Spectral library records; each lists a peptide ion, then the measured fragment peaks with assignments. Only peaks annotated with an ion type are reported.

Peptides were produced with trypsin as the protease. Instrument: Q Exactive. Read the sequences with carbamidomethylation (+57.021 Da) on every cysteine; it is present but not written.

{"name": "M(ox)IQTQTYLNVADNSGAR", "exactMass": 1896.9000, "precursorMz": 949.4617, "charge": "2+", "peak_list": [[175.12,26.4,"y1"],[197.13,8.6,"b2-CH4SO"],[212.10,13.5,"internal-QT-H2O"],[230.11,17.6,"internal-QT"],[233.13,89.0,"a2"],[261.13,41.2,"b2"],[325.19,34.0,"b3-CH4SO"],[389.19,64.9,"b3"],[390.21,10.1,"y4"],[426.24,9.7,"b4-CH4SO"],[472.22,17.7,"b4-H2O"],[490.23,19.1,"b4"],[504.25,68.7,"y5"],[619.28,33.4,"y6"],[690.32,65.9,"y7"],[719.34,9.0,"b6"],[789.39,33.1,"y8"],[810.39,9.8,"y15-H2O²⁺"],[886.40,11.4,"y9-NH3"],[903.43,81.0,"y9"],[1016.51,77.0,"y10"],[1179.58,77.0,"y11"],[1280.62,100.0,"y12"],[1391.66,24.2,"y13-NH3"],[1408.68,53.2,"y13"],[1491.71,13.0,"y14-H2O"],[1509.73,84.6,"y14"],[1637.79,27.7,"y15"]]}
Probability correct: 99%

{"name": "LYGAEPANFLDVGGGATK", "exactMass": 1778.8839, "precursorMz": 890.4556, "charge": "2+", "peak_list": [[169.10,10.0,"internal-PA"],[201.09,12.9,"internal-AE"],[221.09,10.9,"internal-YG"],[249.16,41.8,"a2"],[258.11,16.6,"internal-GAE"],[277.15,20.4,"b2"],[283.14,11.5,"internal-PAN"],[292.13,15.0,"internal-YGA"],[334.18,37.4,"b3"],[377.22,9.6,"a4"],[405.21,9.7,"b4"],[421.17,15.5,"internal-YGAE"],[490.26,28.8,"y6"],[589.33,26.1,"y7"],[623.83,11.8,"y13²⁺"],[658.32,10.3,"internal-PANFLD"],[704.36,25.3,"y8"],[817.44,20.9,"y9"],[964.51,15.4,"y10"],[1078.56,16.8,"y11"],[1149.60,9.9,"y12"],[1246.64,100.0,"y13"],[1375.69,12.7,"y14"],[1503.75,12.8,"y16"]]}
Probability correct: 99%